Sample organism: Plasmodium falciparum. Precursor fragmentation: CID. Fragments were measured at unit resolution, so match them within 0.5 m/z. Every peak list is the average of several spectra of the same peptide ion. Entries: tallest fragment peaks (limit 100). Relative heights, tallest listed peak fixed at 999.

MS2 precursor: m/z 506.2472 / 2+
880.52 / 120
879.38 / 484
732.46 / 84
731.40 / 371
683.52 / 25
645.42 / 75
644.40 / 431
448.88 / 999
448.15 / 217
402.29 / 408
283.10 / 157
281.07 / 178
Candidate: S[+79.9663]LSIELRN
Probability correct: 99%
Bond coverage: 4 of 7
Organism: Plasmodium falciparum
Fragment assignments:
m/z 402.29: y3
m/z 644.40: y5
m/z 731.40: y6
m/z 281.07: b2
m/z 879.38: b7
m/z 645.42: y5 M+1
m/z 732.46: y6 M+1
m/z 880.52: b7 M+1